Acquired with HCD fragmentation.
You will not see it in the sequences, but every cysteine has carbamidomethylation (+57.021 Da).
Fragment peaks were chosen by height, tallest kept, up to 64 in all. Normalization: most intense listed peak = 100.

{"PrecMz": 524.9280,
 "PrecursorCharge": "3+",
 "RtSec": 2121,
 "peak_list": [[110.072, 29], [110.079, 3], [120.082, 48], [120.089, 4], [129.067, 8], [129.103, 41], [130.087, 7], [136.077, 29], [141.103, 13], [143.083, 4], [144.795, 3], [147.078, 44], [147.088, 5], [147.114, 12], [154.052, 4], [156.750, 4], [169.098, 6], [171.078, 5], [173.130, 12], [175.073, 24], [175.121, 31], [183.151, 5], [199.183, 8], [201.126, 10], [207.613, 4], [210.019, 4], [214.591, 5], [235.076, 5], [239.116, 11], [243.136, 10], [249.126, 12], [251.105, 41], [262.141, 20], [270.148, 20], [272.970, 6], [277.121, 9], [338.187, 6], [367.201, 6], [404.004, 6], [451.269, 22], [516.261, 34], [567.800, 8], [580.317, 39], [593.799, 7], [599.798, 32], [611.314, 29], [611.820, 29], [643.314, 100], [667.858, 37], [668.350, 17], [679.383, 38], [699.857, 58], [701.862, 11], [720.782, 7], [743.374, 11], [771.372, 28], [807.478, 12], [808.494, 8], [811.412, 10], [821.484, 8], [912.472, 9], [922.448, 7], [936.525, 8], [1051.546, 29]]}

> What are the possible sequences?
SSLSM(+15.99)DEKVELYR
How sure: 99%
Also possible: none

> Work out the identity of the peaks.
136.077: immonium Y, 147.078: a2, 173.130: int(SL-CO), 175.073: b2, 175.121: y1, 201.126: int(SL), 235.076: int(SM(+15.99)), 243.136: int(EL), 270.148: b3-H2O, 338.187: y2, 451.269: y3, 567.800: y9-CH4SO 2+, 580.317: y4, 599.798: y9 2+, 611.314: y10-CH4SO 2+, 611.820: y10-CH4SO 2+ isotope, 643.314: y10 2+, 667.858: y11-CH4SO 2+, 679.383: y5, 699.857: y11 2+, 743.374: y12 2+, 807.478: y6, 936.525: y7, 1051.546: y8

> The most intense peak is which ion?
The m/z 643.314 peak is y10 2+, meaning the last 10 residues (SMDEKVELYR), charge 2+.

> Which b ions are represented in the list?
b2.

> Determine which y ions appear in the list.
y1, y2, y3, y4, y5, y6, y7, y8, y9, y10, y11 and y12.

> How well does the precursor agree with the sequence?
Theoretical m/z = 524.9240, thus error = +7.7 ppm.